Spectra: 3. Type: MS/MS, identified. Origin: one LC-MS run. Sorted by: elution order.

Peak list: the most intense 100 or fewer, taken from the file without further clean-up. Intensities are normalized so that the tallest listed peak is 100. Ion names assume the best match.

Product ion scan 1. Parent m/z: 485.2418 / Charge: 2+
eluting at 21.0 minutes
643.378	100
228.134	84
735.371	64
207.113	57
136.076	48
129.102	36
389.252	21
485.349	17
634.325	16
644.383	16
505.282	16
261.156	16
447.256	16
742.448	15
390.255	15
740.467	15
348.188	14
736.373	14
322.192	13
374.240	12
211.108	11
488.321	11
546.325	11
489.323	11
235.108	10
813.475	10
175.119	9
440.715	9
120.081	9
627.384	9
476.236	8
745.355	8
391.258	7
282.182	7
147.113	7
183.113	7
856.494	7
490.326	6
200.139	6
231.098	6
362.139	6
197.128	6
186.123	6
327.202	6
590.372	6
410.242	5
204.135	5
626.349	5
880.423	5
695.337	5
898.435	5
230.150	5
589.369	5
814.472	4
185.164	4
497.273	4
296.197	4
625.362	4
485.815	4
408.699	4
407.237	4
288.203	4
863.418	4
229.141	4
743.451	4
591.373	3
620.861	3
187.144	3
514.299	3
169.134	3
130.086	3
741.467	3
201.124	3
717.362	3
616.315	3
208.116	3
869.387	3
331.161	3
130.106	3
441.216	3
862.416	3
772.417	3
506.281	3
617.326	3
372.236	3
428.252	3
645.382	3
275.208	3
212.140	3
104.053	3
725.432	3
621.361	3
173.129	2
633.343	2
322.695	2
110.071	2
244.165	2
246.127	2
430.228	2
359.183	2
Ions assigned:
147.113 y1 +K
204.135 y2 +G
261.156 y3 +G
374.240 y4 +L
505.282 y5 +M
634.325 y6 +E
735.371 y7 +T
898.435 y8 +Y
235.108 b2 +AY
129.102 y1-H2O
130.086 y1-NH3
186.123 y2-H2O
616.315 y6-H2O
717.362 y7-H2O
359.183 y7-H2O 2+
880.423 y8-H2O
440.715 y8-H2O 2+
207.113 a2
476.236 prec-H2O 2+
362.139 internal TEM
104.053 immonium M
136.076 immonium Y
130.106 y1-H2O isotope
208.116 a2 isotope
441.216 y8-H2O 2+ isotope
506.281 y5 isotope
736.373 y7 isotope
Top candidate: AYTEMLGGK
Posterior probability: 0.99
Further peaks fit a co-eluting peptide: LNVPVVNSK (2+), giving b2 228.134, b3 327.202, y3 348.188, y4 447.256, y5 546.325, y6 643.378, y7 742.448, y8 856.494

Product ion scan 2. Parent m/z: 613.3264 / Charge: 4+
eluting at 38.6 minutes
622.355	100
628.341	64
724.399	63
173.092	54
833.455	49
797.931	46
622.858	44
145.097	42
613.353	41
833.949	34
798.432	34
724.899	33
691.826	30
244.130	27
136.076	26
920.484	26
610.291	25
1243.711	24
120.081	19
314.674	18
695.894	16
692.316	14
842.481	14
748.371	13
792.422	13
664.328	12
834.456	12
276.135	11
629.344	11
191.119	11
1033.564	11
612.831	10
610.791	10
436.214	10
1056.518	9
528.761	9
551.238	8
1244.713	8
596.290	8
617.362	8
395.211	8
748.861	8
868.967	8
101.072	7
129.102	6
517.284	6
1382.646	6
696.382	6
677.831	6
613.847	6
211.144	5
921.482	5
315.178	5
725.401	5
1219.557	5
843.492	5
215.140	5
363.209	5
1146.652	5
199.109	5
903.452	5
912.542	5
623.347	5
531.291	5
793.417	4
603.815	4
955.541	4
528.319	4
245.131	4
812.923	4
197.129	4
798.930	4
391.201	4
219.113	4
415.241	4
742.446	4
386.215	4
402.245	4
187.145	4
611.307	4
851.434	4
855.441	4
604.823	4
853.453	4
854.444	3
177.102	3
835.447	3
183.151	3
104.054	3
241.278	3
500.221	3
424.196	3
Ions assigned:
402.245 y3 +LNR
531.291 y4 +E
628.341 y5 +P
314.674 y5 2+
842.481 y7 +TI
955.541 y8 +L
1056.518 b10
528.761 b10 2+
1219.557 b11 +Y
610.291 b11 2+
1382.646 b12 +Y
691.826 b12 2+
748.371 b13 2+ +I
855.441 b15 2+ +LT
611.307 y5-NH3
724.399 y6-NH3
903.452 b16-NH3 2+
136.076 immonium Y
315.178 y5 2+ isotope
610.791 b11 2+ isotope
629.344 y5 isotope
725.401 y6-NH3 isotope
Top candidate: KGDHLPSGTYYYILTIPELNR
Posterior probability: 0.90

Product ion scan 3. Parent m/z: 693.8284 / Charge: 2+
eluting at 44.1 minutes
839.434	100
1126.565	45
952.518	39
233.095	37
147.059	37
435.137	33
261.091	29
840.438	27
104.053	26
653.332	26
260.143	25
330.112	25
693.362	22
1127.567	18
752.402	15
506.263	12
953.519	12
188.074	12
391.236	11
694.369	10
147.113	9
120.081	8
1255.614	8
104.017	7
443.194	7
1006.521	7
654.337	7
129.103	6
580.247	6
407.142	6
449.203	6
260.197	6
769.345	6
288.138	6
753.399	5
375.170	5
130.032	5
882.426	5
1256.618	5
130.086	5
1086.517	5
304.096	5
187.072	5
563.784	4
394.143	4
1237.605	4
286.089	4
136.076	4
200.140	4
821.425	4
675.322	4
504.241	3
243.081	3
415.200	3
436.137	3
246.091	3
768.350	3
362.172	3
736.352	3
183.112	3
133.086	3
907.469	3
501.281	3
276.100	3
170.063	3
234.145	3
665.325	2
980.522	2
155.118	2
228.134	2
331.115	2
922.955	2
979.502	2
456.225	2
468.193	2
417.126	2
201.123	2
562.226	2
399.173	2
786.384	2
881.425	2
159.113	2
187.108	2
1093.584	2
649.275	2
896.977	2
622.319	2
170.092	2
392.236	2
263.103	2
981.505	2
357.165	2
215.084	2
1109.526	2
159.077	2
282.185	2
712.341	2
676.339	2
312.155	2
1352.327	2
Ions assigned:
147.113 y1 +K
260.197 y2 +L
391.236 y3 +M
506.263 y4 +D
653.332 y5 +F
752.402 y6 +V
839.434 y7 +S
952.518 y8 +I
1126.565 y9 +C[+71.0371]
563.784 y9 2+
1255.614 y10 +E
261.091 b2 +ME
435.137 b3 +C[+71.0371]
129.103 y1-H2O
130.086 y1-NH3
821.425 y7-H2O
1237.605 y10-H2O
243.081 b2-H2O
417.126 b3-H2O
233.095 a2
407.142 a3
159.113 internal SV-CO
183.112 internal IS-H2O
187.108 internal SV
201.123 internal IS
260.143 internal C[+71.0371]I-CO
263.103 internal FD
276.100 internal EC[+71.0371]-CO
288.138 internal C[+71.0371]I
304.096 internal EC[+71.0371]
362.172 internal VFD
375.170 internal C[+71.0371]IS
394.143 internal FDM
449.203 internal SVFD
104.053 immonium M
120.081 immonium F
392.236 y3 isotope
436.137 b3 isotope
654.337 y5 isotope
840.438 y7 isotope
953.519 y8 isotope
1127.567 y9 isotope
1256.618 y10 isotope
Top candidate: MEC[+71.0371]ISVFDMLK
Posterior probability: 0.90

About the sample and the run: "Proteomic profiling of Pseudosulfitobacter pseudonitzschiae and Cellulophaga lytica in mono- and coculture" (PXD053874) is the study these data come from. The study covers Cellulophaga lytica and Pseudosulfitobacter pseudonitzschiae. The sample: material: cells from agar colonies; medium: RMAR agar (1.2% agar). The proteins underwent trypsin digestion. Note that the data were acquired on Orbitrap Exploris 480 with HCD fragmentation.